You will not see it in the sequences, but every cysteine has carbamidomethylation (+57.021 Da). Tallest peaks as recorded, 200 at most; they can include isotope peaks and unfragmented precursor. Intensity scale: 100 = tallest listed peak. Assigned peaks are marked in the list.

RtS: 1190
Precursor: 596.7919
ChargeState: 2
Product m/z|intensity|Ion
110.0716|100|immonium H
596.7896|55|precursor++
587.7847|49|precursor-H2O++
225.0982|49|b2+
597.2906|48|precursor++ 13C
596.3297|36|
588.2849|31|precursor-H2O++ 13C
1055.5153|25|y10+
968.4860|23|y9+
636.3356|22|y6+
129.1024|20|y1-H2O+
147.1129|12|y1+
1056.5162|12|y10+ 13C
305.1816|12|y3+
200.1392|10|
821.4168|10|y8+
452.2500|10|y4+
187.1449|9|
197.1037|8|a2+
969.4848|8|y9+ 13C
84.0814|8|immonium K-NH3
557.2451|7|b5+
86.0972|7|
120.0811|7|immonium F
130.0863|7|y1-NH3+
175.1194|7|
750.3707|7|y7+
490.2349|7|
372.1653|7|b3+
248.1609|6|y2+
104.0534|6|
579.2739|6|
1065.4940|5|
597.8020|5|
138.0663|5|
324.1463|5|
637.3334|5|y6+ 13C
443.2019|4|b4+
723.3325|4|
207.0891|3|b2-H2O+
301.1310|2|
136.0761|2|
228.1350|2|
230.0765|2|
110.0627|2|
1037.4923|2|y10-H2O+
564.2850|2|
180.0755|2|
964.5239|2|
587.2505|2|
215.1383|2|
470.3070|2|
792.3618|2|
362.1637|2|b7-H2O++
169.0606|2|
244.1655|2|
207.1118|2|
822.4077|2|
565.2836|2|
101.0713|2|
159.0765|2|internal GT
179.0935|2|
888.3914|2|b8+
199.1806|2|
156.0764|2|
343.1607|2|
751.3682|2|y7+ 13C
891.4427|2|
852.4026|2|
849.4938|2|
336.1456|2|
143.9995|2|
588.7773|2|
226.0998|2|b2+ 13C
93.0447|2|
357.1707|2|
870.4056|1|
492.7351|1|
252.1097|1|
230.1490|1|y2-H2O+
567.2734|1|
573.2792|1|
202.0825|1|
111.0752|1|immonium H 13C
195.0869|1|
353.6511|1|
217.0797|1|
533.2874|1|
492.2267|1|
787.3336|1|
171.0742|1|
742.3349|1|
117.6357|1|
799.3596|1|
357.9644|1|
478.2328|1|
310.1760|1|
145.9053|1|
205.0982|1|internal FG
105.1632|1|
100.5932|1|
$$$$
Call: HSFANPSFGTK
Estimated confidence: very strong
Competing matches: n/a
PTMs: none; Formula: C54H77N15O16; Theoretical neutral mass: 1191.5673 Da; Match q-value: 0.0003; Source protein: Uncharacterized protein (PSYICH_LOCUS6235, A0A9P0CST0); Position in protein: 18-28; Taxon: Psylliodes chrysocephalus; Observed mass: 1191.569 Da

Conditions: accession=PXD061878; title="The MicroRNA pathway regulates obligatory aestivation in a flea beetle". The sample originates from Psylliodes chrysocephalus. Recorded for this sample: material: whole body, adult females (pool of 4). Peptides were generated by digestion with trypsin. Fragmentation was carried out by HCD, with Q Exactive as the instrument.